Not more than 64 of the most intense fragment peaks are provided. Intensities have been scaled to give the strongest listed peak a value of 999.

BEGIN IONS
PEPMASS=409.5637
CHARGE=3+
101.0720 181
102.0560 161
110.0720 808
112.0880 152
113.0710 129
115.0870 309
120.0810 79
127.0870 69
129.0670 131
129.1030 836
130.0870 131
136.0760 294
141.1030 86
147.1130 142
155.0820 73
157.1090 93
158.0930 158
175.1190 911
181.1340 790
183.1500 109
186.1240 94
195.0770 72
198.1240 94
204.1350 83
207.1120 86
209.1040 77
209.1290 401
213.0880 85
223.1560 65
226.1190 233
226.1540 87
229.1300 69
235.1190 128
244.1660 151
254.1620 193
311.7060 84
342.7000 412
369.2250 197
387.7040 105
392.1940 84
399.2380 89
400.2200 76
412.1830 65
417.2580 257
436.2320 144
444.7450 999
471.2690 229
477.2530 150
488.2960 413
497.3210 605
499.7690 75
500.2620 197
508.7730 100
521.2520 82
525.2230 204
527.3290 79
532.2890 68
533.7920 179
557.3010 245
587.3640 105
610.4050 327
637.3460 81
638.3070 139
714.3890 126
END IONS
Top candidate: LPQPHERPPR
Est. probability: 0.99
PTMs: none | Molecular formula: C54H87N19O14 | Monoisotopic mass: 1225.6680 Da | Share of listed intensity explained: 36% | From protein: Translation machinery-associated protein 20 (NCU08678, Q7S8V7) | Protein's organism: Neurospora crassa | Neutral mass: 1225.669 Da | Residues whose order the peaks leave open: P4-R7
Peak labels: 101.07 immonium Q; 102.06 immonium E; 110.07 immonium H; 112.09 immonium R-NH3; 157.11 y1-H2O; 158.09 y1-NH3; 175.12 y1; 183.15 a2; 254.16 y2-H2O; 369.23 y3; 387.70 y6-NH3++; 436.23 y7-NH3++; 444.75 y7++; 499.77 y8-H2O++; 500.26 y8-NH3++; 508.77 y8++; 557.30 y9++; 637.35 y5-NH3

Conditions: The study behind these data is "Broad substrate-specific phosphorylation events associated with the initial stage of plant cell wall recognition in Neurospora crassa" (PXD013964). The sample was sourced from Neurospora crassa. The sample: strain: FGSC 2489; genotype: wild type; medium: Vogel's salts, pre-grown on 2% sucrose; treatment: D-xylose; dose: 2 mM; time: 2 minute. Protein cleavage by trypsin. Instrument = Q Exactive.